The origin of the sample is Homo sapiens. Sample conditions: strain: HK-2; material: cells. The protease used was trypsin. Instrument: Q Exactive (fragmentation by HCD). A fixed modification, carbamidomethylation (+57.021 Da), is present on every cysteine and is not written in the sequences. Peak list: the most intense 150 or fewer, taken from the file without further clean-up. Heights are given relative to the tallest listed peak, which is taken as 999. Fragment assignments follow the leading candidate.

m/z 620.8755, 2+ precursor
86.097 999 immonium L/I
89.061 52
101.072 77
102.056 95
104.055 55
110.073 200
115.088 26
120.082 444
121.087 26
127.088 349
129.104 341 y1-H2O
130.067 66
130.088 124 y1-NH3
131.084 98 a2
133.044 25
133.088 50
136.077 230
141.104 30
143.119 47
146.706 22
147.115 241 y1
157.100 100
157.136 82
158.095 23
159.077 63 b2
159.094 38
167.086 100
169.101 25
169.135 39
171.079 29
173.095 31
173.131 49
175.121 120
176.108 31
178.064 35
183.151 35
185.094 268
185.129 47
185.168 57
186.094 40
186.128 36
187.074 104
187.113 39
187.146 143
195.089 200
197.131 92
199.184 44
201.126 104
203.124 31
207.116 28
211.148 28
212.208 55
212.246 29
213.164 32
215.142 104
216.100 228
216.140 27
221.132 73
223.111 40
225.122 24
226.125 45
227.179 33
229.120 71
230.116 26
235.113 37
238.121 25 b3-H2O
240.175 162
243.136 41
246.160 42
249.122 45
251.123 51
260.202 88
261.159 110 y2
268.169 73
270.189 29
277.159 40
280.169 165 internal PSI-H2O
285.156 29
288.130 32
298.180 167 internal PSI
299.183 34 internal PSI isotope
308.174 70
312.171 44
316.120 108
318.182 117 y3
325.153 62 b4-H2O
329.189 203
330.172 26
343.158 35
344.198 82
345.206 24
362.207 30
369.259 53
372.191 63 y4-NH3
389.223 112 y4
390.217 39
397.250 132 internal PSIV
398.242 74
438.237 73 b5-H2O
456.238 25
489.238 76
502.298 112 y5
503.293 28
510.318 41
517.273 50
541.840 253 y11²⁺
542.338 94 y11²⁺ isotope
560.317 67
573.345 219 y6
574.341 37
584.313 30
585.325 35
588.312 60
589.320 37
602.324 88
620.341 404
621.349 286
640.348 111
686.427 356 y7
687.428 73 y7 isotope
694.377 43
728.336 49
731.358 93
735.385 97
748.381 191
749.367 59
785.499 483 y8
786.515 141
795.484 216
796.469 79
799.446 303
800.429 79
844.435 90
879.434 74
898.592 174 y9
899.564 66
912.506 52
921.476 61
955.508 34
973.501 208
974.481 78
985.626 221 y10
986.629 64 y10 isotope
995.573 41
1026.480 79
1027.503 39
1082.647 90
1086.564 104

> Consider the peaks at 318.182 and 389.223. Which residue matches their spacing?
gap=71.041; residue=alanine (A); residue mass=71.037

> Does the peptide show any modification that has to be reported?
None to report.

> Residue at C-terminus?
Lysine [K].

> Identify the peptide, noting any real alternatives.
ASPSIVIALAGNK (confidence 0.99)

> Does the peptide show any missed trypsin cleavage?
None present.

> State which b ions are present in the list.
b2.

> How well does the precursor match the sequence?
Theoretical m/z = 620.8666, thus error = +14.3 ppm.

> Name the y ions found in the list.
y1, y2, y3, y4, y5, y6, y7, y8, y9, y10 and y11.